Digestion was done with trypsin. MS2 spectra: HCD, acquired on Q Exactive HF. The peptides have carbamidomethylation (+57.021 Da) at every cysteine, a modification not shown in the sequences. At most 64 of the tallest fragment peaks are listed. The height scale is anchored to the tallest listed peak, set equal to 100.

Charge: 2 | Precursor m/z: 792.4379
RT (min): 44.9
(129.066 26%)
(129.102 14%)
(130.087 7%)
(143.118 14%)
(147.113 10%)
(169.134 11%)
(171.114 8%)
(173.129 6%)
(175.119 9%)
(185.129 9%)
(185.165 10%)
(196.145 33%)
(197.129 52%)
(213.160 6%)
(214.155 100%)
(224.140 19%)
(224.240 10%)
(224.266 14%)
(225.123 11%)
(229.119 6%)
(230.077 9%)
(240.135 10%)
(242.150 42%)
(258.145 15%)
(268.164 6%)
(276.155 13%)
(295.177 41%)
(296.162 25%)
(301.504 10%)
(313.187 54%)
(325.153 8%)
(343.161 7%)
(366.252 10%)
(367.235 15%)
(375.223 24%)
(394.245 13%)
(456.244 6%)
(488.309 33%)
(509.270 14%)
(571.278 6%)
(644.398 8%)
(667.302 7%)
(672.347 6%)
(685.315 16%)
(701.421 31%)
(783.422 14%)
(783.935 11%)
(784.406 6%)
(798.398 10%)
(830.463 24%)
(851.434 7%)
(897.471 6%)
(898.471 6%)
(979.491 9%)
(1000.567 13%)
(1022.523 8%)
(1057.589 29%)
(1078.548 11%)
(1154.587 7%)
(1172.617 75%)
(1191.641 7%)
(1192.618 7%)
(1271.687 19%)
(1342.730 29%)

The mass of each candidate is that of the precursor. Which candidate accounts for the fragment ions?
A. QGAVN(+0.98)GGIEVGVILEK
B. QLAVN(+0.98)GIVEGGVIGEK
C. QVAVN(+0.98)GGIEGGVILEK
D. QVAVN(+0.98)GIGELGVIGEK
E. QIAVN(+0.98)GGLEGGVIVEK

E. Ion matches (b and y): 2 for A, 9 for B, 2 for C, 2 for D and 14 for E.

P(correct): 99%
Explained peaks: y(1)-H2O at 129.102, y(1)-NH3 at 130.087, int AV-CO at 143.118, y(1) at 147.113, int AV at 171.114, int IA at 185.129, int VI-CO at 185.165, int VI at 213.160, a(2) at 214.155, b(2)-H2O at 224.140, b(2)-NH3 at 225.123, int VE at 229.119, int N(+0.98)GG at 230.077, b(2) at 242.150, y(2)-H2O at 258.145, y(2) at 276.155, b(3)-H2O at 295.177, b(3)-NH3 at 296.162, b(3) at 313.187, int AVN(+0.98)G at 343.161, y(3) at 375.223, b(4)-H2O at 394.245, y(4) at 488.309, b(5)-H2O at 509.270, y(6) at 644.398, y(7) at 701.421, y(8) at 830.463, b(11)-H2O at 979.491, y(10) at 1000.567, y(11) at 1057.589, b(12)-H2O at 1078.548, y(12) at 1172.617, b(13)-H2O at 1191.641, b(13)-NH3 at 1192.618, y(13) at 1271.687, y(14) at 1342.730